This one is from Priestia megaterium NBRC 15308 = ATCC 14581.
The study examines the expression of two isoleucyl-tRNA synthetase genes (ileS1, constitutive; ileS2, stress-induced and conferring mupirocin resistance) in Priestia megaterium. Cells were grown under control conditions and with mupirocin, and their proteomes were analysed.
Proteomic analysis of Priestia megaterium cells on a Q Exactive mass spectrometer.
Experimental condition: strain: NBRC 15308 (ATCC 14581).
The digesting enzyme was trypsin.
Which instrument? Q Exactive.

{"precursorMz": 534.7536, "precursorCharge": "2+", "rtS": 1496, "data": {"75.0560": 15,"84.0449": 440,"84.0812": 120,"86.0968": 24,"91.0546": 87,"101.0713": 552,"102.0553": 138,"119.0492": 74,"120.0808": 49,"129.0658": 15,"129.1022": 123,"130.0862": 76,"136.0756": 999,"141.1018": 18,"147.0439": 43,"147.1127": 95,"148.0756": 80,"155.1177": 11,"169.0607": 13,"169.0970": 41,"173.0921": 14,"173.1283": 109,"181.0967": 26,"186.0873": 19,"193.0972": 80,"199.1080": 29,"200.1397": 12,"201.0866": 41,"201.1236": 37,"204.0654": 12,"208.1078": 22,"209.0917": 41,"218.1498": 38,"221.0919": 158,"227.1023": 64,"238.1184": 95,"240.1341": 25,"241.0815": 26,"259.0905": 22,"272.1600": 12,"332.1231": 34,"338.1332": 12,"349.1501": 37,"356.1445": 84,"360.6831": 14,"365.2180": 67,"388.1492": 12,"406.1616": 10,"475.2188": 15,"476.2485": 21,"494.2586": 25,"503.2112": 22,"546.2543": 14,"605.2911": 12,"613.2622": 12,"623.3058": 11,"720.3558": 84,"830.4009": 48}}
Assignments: 84.0449 imm. E-H2O, 84.0812 imm. K-NH3, 101.0713 imm. Q, 102.0553 imm. E, 120.0808 imm. F, 129.1022 y1-H2O, 130.0862 y1-NH3, 136.0756 imm. Y, 147.1127 y1, 186.0873 internal GQ, 193.0972 a2, 199.1080 internal PE-CO, 200.1397 y2-H2O, 201.1236 y2-NH3, 209.0917 internal PE-H2O, 218.1498 y2, 221.0919 b2, 227.1023 internal PE, 241.0815 internal EE-H2O, 259.0905 internal EE, 332.1231 b3-NH3, 338.1332 internal PEE-H2O, 349.1501 b3, 356.1445 internal PEE, 360.6831 y6++, 365.2180 y3, 388.1492 internal EEF-H2O, 406.1616 internal EEF, 476.2485 y4-H2O, 494.2586 y4, 503.2112 internal PEEF, 605.2911 y5-H2O, 623.3058 y5, 720.3558 y6, 830.4009 y7-H2O
Suggested sequence: YGQPEEFAK, confident
Molecular formula: C49H69N11O16; Precursor error: +0.3 ppm; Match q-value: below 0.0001; Protein match: Short chain dehydrogenase family protein (BG04_3604, A0A0B6AFU7); Species: Priestia megaterium; Precursor neutral mass: 1067.493 Da